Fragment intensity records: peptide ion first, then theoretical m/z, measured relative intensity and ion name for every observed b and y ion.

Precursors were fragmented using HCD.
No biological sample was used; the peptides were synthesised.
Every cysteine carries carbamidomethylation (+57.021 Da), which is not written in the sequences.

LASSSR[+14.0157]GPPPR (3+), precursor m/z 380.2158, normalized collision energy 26
175.119, 100 = y1 / 185.128, 700 = b2 / 390.727, 200 = y7^2+ / 434.238, 600 = b9^2+ / 466.277, 200 = y4 / 477.759, 10000 = y9^2+
513.278, 8599 = y10^2+ / 523.299, 300 = y5

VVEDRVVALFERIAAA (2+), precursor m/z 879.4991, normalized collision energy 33
658.396, 10000 = y12^2+ / 707.396, 3333 = b12^2+ / 715.909, 8335 = y13^2+ / 834.975, 1666 = b15^2+ / 981.573, 1666 = b9

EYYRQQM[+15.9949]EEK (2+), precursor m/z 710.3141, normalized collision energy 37
147.113, 10000 = y1 / 276.155, 8506 = y2 / 293.113, 3284 = b2 / 405.198, 1343 = y3 / 434.701, 448 = b6^2+ / 508.219, 298 = b7^2+
552.233, 1791 = y4 / 564.261, 1194 = y8^2+ / 612.278, 5371 = b4 / 645.793, 1045 = y9^2+ / 740.336, 3433 = b5 / 868.395, 7910 = b6
964.452, 597 = y7 / 1015.430, 1493 = b7 / 1127.515, 597 = y8 / 1144.473, 2388 = b8 / 1273.515, 1343 = b9

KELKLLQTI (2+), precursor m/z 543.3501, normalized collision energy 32
132.102, 3732 = y1 / 233.150, 10000 = y2 / 258.145, 1600 = b2 / 361.208, 1200 = y3 / 363.250, 933 = b6^2+ / 371.229, 3732 = b3
427.279, 800 = b7^2+ / 474.292, 400 = y4 / 477.803, 1733 = b8^2+ / 499.324, 2399 = b4 / 612.408, 2666 = b5 / 715.471, 2133 = y6
725.492, 3866 = b6 / 828.555, 3332 = y7 / 853.551, 5065 = b7 / 954.598, 1600 = b8 / 957.598, 3066 = y8

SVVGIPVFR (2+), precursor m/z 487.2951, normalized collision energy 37
175.119, 2000 = y1 / 187.108, 5801 = b2 / 259.658, 1400 = y4^2+ / 286.176, 600 = b3 / 316.200, 100 = y5^2+ / 322.187, 700 = y2
343.198, 1200 = b4 / 421.256, 500 = y3 / 518.309, 10000 = y4 / 631.393, 600 = y5 / 688.414, 5601 = y6 / 787.482, 5698 = y7